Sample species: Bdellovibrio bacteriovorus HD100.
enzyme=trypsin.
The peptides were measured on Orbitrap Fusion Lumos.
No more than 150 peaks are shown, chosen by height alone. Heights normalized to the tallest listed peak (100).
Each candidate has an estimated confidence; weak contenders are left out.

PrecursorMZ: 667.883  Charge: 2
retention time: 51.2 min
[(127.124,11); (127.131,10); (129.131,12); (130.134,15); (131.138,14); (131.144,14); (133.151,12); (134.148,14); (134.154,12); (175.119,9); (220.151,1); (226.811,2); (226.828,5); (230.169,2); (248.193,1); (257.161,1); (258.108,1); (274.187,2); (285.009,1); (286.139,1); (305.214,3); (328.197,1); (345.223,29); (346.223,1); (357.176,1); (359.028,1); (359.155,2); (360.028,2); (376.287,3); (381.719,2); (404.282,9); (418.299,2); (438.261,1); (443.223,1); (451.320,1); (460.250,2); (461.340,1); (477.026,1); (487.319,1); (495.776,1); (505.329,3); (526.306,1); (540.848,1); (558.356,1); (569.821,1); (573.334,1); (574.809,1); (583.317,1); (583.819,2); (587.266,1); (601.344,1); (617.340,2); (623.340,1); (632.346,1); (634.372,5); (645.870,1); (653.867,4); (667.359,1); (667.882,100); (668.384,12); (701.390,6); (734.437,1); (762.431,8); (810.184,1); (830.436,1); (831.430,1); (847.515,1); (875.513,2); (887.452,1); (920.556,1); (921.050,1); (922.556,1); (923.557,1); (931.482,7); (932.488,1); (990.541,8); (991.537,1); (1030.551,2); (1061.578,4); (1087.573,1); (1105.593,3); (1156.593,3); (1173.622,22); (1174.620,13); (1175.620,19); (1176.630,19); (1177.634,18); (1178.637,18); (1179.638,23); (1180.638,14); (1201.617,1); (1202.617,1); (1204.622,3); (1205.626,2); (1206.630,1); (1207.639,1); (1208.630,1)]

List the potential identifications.
(tmtpro)-VTEQIDAVR
Assignment confidence: 99%
Runners-up: none found

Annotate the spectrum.
127.124: tag reporter; 127.131: tag reporter; 129.131: tag reporter; 130.134: tag reporter; 131.138: tag reporter; 131.144: tag reporter; 133.151: tag reporter; 134.148: tag reporter; 134.154: tag reporter; 175.119: y1; 257.161: y2-NH3; 258.108: EQ internal; 274.187: y2; 286.139: DAV internal; 305.214: tag ion; 328.197: y3-NH3; 345.223: y3; 346.223: y3 isotope; 357.176: QID internal; 359.155: TEQ internal; 376.287: a1; 404.282: b1; 443.223: y4-NH3; 460.250: y4; 487.319: b2-H2O; 505.329: b2; 573.334: y5; 634.372: b3; 667.882: parent++; 668.384: parent++ isotope; 701.390: y6; 734.437: a4; 762.431: b4; 830.436: y7; 847.515: a5; 875.513: b5; 931.482: y8; 932.488: y8 isotope; 990.541: b6; 991.537: b6 isotope; 1061.578: b7

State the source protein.
ABC-type organic solvent resistance transporter, permease protein (Bd3805, Q6MGW4), residues 116 to 124.

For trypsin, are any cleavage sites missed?
There are none.

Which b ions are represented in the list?
b1, b2, b3, b4, b5, b6 and b7.